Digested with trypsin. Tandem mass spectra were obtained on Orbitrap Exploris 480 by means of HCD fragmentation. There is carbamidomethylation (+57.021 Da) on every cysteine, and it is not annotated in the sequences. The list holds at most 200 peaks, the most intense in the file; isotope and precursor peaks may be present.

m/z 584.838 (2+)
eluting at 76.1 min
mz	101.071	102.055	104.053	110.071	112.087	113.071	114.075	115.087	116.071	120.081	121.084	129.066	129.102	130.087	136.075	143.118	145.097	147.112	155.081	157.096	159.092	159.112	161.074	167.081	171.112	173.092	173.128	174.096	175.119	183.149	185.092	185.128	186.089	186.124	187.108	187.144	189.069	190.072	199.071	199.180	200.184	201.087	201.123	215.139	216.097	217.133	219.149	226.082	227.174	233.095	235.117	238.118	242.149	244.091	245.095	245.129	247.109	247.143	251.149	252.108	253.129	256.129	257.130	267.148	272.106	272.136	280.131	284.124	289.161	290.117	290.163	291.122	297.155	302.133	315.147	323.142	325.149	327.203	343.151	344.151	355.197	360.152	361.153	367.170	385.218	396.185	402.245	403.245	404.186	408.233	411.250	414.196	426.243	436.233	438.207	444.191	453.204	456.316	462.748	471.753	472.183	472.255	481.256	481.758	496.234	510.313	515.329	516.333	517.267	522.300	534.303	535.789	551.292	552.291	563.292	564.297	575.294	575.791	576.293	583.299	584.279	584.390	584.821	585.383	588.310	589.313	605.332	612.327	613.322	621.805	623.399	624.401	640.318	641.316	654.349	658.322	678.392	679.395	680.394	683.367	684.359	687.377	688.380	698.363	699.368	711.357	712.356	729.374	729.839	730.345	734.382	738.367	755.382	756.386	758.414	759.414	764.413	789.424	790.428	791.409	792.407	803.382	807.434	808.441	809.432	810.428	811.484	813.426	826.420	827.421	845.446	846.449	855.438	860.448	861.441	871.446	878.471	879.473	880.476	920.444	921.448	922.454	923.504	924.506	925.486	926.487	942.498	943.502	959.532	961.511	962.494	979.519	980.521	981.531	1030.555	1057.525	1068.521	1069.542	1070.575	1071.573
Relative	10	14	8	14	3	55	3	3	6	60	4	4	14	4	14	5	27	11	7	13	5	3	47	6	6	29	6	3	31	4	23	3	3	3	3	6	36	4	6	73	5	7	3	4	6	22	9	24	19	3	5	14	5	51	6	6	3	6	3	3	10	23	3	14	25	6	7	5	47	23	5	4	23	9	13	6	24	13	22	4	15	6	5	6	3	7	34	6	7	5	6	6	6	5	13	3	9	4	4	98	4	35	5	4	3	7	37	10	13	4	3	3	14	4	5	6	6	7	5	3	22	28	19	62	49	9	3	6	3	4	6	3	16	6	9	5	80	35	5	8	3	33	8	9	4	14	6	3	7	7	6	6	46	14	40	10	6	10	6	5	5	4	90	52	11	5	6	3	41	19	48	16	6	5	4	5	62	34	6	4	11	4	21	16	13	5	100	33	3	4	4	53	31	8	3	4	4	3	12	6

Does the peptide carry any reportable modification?
The answer is no.

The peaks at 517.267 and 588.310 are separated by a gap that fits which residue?
It works out to 71.043, which fits alanine (A) (residue mass 71.037).

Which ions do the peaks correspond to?
175.119 is y1, 289.161 is y2, 404.186 is y3, 517.267 is y4, 588.310 is y5, 687.377 is y6, 758.414 is y7, 845.446 is y8, 942.498 is y9, 471.753 is y9^2+, 227.174 is b2, 272.136 is y2-NH3, 462.748 is y9-H2O^2+, 199.180 is a2, 238.118 is int(PSA-H2O), 242.149 is int(AVA), 256.129 is int(PSA), 355.197 is int(PSAV), 112.087 is immonium R-NH3, 200.184 is a2 13C, 257.130 is int(PSA) 13C, 290.163 is y2 13C, 472.255 is y9^2+ 13C, 589.313 is y5 13C, 688.380 is y6 13C, 759.414 is y7 13C, 846.449 is y8 13C, 943.502 is y9 13C

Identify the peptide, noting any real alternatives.
LIPSAVALDNR
Posterior probability: 0.99
Other contenders: none close
Likely co-fragmented peptide: ENVAGFIANHP [z=2] - 116.071 is y1, 244.091 is b2, 253.129 is y2, 367.170 is y3, 414.196 is b4, 438.207 is y4, 551.292 is y5, 698.363 is y6, 755.382 is y7, 826.420 is y8, 925.486 is y9